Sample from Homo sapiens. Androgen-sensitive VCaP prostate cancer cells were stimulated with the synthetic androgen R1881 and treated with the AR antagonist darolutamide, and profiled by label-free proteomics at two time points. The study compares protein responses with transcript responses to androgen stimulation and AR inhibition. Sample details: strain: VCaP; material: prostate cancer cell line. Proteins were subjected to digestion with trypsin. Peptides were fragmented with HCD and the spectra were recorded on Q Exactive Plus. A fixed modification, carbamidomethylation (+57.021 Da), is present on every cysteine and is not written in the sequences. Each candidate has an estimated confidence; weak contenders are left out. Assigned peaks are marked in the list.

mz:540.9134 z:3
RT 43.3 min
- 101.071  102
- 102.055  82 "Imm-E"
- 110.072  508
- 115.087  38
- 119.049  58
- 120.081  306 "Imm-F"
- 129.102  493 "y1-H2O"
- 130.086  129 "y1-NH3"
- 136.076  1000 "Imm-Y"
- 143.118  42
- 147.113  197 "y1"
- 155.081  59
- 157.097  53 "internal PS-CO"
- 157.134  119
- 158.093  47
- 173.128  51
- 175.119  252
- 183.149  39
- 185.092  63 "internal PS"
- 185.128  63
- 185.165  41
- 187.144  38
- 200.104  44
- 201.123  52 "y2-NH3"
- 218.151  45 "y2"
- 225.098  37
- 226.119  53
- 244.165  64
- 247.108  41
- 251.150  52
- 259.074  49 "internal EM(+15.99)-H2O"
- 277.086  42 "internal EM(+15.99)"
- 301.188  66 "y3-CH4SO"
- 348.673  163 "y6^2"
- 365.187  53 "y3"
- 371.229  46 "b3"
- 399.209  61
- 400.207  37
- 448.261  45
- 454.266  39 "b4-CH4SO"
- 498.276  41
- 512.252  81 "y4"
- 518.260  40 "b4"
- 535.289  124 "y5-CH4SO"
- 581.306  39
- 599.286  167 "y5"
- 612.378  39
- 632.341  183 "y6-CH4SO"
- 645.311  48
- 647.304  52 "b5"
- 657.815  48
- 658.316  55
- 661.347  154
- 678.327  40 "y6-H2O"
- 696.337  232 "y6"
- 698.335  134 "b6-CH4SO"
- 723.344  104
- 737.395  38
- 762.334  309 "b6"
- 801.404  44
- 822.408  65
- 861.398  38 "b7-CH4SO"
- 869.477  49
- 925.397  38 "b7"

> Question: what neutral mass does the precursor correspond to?
A neutral mass of 1619.718 Da follows from (m/z − 1.00728) × 3.

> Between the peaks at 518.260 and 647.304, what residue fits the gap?
With a residue mass of 129.043, glutamate (E) matches the gap of 129.044.

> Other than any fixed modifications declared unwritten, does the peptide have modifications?
Yes, record oxidation on M4 and oxidation on M11.

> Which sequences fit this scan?
#1 KLEM(+15.99)EDYPSFM(+15.99)AK (99%)

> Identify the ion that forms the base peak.
mz=136.076; ion=Imm-Y; description=the immonium ion of tyrosine

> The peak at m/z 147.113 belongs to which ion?
m/z 147.113 is y1: the last residue (K), charge 1+.